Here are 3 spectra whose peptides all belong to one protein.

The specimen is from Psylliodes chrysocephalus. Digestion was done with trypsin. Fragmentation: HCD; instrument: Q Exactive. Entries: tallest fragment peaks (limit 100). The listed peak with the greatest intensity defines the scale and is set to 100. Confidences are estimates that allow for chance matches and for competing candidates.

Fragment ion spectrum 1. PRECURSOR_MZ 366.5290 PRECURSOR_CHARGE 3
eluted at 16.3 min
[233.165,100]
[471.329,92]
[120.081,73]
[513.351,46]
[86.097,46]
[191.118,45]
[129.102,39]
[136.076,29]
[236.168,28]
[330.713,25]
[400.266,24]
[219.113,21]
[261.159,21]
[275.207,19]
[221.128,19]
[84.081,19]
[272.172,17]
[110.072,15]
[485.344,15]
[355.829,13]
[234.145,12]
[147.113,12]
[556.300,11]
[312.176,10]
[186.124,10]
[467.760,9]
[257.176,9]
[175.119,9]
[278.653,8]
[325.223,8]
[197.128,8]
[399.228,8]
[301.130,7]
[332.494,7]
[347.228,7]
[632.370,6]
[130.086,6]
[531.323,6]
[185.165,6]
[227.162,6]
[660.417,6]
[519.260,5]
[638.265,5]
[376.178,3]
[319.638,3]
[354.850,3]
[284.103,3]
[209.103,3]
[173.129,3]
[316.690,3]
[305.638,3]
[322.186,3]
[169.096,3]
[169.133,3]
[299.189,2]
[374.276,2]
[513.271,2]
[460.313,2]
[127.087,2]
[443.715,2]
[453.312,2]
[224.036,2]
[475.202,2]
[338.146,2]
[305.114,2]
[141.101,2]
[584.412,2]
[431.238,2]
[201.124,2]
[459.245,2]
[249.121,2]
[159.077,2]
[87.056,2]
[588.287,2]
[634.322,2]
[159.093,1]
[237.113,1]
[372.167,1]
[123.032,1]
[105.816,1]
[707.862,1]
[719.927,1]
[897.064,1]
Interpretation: YHAEHLLSK [secure, 99%]
Fragment ions: imm K-NH3 84.081, imm L/I 86.097, imm H 110.072, y1-H2O 129.102, y1-NH3 130.086, imm Y 136.076, y1 147.113, y2 234.145, y5^2 299.189, b2 301.130, y8^3 312.176, b5^2 319.638, y3 347.228, b3 372.167, b6^2 376.178, y7^2 399.228, y8-NH3^2 459.245, y4 460.313, y8^2 467.760, b5 638.265

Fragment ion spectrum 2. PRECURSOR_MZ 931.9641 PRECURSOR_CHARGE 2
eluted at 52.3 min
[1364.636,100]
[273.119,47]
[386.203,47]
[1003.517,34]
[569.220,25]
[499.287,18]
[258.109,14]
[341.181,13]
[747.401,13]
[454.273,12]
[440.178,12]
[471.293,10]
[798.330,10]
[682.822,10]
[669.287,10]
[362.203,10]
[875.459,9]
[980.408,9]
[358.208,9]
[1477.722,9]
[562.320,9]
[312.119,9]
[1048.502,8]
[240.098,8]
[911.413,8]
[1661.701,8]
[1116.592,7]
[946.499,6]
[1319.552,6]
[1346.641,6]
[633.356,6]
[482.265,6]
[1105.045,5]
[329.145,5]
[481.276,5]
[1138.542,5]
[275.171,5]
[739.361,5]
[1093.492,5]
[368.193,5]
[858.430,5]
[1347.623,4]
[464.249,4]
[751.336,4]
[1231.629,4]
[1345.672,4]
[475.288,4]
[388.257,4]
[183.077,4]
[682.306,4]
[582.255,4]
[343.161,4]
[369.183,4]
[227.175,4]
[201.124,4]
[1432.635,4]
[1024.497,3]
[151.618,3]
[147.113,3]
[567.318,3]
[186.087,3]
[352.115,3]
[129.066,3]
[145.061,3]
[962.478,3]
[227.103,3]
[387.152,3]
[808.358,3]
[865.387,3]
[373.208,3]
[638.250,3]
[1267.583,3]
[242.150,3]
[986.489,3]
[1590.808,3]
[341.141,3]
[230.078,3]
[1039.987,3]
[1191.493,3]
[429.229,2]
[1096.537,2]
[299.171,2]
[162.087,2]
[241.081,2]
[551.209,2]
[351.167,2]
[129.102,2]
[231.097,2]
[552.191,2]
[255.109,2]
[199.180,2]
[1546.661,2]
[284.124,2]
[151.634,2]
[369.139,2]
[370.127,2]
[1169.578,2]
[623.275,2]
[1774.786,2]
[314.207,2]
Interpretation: SGQLLPENLIESC[+57.0215]TSSK [secure, 99%]
Fragment ions: y1-H2O 129.102, b2 145.061, y1 147.113, internal GQ 186.087, internal LL-CO 199.180, internal PE 227.103, internal LL 227.175, internal QL 242.150, b3-H2O 255.109, b3 273.119, internal GQL 299.171, a4 358.208, b4-H2O 368.193, b4 386.203, a5 471.293, b5-H2O 481.276, b5-NH3 482.265, b5 499.287, y5 582.255, y6 669.287, y12^2 682.822, y13^2 739.361, y7 798.330, y8 911.413, y9 1024.497, y10 1138.542, y11 1267.583, y12 1364.636, y13 1477.722, y14 1590.808

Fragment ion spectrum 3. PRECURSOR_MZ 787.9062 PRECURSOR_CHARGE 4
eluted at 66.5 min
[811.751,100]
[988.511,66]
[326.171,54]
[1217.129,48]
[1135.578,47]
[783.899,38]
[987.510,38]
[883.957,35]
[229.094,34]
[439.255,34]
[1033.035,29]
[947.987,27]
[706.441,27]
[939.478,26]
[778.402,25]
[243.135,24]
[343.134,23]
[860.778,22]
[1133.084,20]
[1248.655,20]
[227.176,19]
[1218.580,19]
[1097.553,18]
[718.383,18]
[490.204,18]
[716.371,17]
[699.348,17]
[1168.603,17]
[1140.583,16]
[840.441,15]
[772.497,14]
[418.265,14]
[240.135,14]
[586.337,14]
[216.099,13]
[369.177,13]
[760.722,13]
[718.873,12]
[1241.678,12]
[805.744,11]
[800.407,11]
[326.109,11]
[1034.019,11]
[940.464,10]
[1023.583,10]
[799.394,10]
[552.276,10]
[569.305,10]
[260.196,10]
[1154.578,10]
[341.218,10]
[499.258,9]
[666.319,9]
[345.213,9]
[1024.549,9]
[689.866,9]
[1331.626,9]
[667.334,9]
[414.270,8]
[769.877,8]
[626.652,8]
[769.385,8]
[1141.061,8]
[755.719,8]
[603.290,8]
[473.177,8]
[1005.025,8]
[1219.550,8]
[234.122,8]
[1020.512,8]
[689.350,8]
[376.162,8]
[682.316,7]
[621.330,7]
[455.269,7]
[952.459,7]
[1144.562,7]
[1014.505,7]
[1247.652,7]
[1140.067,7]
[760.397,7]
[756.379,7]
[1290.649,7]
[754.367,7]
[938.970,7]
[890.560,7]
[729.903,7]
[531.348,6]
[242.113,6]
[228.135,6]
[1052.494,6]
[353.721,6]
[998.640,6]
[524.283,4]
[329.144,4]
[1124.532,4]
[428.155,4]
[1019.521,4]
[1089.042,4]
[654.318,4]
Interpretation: LINNNFPAAEGLQSIMGHSMGGHGALISALK [secure, 99%]
Fragment ions: internal QS 216.099, b2 227.176, internal IN 228.135, internal NN 229.094, internal PAA 240.135, y2 260.196, internal AAEG 329.144, b3 341.218, internal NNN 343.134, internal PAAE 369.177, internal NNF 376.162, y4 418.265, b4 455.269, internal NNNF 490.204, y5 531.348, b5-NH3 552.276, b5 569.305, y13^2 621.330, y14^2 689.866, b6-NH3 699.348, b6 716.371, y15^2 718.383, y23^3 755.719, y8 772.497, y16^2 783.899, y25^3 811.751, y17^2 840.441, y26^3 860.778, y18^2 883.957, y19-H2O^2 938.970, y19-NH3^2 939.478, y19^2 947.987, y11 1023.583, y21^2 1033.035, y22-NH3^2 1089.042, y22^2 1097.553, b11-NH3 1124.532, y23^2 1133.084, y24^2 1168.603, y25^2 1217.129, y13 1241.678, y26^2 1290.649

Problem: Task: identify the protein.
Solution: S-formylglutathione hydrolase (PSYICH_LOCUS8679, A0A9P0D085).

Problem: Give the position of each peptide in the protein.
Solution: LINNNFPAAEGLQSIMGHSMGGHGALISALK (132-162), SGQLLPENLIESCTSSK (233-249), YHAEHLLSK (277-285).

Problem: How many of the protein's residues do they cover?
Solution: Sequence coverage: 57/287 residues, 20%.